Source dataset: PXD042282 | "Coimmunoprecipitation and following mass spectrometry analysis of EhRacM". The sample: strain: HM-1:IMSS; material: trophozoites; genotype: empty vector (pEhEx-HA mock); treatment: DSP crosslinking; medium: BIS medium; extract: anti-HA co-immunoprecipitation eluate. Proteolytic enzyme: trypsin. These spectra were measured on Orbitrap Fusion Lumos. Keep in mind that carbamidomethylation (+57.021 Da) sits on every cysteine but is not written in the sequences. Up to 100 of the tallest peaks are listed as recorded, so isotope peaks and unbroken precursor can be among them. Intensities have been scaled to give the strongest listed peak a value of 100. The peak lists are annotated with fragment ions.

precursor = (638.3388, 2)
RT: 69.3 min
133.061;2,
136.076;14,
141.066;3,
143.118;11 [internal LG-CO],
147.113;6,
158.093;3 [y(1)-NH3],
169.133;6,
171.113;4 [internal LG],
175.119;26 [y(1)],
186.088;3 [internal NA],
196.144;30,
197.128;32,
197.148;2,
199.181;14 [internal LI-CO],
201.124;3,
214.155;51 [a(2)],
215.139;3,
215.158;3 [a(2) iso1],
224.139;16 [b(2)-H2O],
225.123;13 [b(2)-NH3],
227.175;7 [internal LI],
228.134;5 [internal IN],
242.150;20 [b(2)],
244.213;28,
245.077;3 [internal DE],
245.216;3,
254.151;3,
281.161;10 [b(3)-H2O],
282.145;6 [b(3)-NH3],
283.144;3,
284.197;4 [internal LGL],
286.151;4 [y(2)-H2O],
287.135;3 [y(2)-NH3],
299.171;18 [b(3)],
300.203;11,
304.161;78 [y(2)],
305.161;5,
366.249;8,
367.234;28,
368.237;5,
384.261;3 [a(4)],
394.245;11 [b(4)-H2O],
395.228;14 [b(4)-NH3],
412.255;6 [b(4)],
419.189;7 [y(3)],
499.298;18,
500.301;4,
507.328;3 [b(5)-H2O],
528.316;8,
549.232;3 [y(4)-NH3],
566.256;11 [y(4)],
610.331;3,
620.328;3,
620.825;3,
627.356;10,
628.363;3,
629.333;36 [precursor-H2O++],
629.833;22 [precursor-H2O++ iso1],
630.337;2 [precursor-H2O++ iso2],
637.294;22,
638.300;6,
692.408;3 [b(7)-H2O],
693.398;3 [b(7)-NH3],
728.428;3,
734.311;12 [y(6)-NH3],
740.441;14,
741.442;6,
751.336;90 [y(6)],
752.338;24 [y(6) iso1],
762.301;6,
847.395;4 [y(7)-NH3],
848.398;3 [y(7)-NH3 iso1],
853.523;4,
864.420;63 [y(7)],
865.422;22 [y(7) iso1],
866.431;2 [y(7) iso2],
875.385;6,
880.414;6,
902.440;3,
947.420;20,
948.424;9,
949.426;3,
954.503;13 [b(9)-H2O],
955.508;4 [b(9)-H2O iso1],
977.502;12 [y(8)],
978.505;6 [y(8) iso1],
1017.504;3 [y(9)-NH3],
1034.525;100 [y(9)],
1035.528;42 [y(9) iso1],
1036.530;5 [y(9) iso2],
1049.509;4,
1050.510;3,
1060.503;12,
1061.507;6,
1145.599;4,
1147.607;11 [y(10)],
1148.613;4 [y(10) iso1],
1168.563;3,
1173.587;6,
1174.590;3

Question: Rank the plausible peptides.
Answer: QLGLINAFDER (secure)

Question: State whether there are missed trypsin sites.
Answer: No missed cleavages.

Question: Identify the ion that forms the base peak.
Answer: Ion y(9) is the peak at m/z 1034.525: the last 9 residues (GLINAFDER), charge 1+.